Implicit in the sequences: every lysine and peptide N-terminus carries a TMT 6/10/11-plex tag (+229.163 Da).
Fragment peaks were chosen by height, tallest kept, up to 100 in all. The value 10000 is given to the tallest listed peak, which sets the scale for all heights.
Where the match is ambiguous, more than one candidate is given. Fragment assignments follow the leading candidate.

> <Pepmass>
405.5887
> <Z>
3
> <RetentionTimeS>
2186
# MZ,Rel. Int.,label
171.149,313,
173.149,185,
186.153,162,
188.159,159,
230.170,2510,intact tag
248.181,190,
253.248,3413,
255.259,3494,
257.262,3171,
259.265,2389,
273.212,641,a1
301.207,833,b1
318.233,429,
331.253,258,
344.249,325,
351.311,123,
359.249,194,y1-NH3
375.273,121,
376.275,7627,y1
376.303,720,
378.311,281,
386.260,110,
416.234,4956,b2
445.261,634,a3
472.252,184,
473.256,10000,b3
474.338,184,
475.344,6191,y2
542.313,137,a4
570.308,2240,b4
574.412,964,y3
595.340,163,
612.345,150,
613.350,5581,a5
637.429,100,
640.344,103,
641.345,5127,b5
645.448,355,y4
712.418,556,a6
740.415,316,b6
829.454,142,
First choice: ADGPAVVK
Assignment confidence: 0.99
Modified residues: only the fixed ones
Formula: C49[13C]8H97N11[15N]2O15
Calculated mass: 1213.7436 Da
Precursor mass error: +0.5 ppm
Explained intensity: 74%
Neutral mass: 1213.744 Da

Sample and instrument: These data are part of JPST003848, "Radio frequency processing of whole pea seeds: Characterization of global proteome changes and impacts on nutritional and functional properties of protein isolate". The sample derives from Lathyrus oleraceus subsp. oleraceus. Sample details: material: seed protein isolate. The protease here was trypsin. Analysis was carried out on Q Exactive.